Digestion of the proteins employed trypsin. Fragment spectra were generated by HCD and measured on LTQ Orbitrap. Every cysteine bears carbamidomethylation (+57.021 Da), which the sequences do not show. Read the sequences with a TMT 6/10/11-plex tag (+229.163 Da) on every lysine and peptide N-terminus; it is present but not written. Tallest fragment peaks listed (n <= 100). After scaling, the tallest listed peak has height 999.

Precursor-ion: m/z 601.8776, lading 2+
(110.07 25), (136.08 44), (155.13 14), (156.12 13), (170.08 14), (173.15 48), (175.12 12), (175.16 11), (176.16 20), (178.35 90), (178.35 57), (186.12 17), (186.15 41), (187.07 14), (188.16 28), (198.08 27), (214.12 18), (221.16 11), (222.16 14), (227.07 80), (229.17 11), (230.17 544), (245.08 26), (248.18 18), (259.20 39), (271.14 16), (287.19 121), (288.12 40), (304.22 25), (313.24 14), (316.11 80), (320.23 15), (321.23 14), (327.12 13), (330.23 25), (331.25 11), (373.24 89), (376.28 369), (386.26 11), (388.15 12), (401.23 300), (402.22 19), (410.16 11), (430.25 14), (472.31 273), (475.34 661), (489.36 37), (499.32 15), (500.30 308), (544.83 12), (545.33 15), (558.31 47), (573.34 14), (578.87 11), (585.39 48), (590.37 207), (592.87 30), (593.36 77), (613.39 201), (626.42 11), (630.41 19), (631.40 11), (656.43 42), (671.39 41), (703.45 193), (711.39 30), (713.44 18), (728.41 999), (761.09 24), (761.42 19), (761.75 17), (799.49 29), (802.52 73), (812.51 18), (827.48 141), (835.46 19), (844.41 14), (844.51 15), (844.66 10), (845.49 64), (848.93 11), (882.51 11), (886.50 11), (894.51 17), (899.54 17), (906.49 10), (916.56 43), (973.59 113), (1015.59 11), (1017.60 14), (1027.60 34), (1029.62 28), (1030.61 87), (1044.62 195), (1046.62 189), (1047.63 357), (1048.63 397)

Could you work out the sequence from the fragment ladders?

The precursor ion at m/z 601.8776 carries charge 2+, so its neutral mass is 1201.741 Da.

y fragments, read from the C-terminus, starting with one water and one proton (19.018):
y1 376.28: +357.26 = K(+229.16)
y2 475.34: +99.06 = V
y3 590.37: +115.03 = D
y4 703.45: +113.08 = L/I
y5 802.52: +99.07 = V
y6 916.56: +114.04 = N
Mass difference, last y ion to MH+: 286.19 = G with the terminal +229.16

The b series is read from the N-terminus and starts from a proton (1.007):
b1 287.19: +286.18 = G with the terminal +229.16
b2 401.23: +114.04 = N
b3 500.30: +99.07 = V
b4 613.39: +113.09 = L/I
b5 728.41: +115.02 = D
b6 827.48: +99.07 = V
Step from the final b ion to the whole peptide (MH+ - H2O): 357.26 = K(+229.16)

The peptide in the match is GNVLDVK, at 1201.744 Da by calculation. Telling L from I takes more than these masses.

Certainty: secure, 99%
Ions assigned: y1 = 376.28 | y2 = 475.34 | y3 = 590.37 | y4 = 703.45 | y5 = 802.52 | y6 = 916.56 | b1 = 287.19 | b2 = 401.23 | b3 = 500.30 | b4 = 613.39 | b5 = 728.41 | b6 = 827.48 | y3-NH3 = 573.34 | y6-NH3 = 899.54 | b5-NH3 = 711.39 | a1 = 259.20 | a2 = 373.24 | a3 = 472.31 | a4 = 585.39 | a6 = 799.49 | precursor-H2O^2 = 592.87 | precursor-NH3^2 = 593.36 | int NV-CO = 186.12 | int NV = 214.12 | cleaved tag = 230.17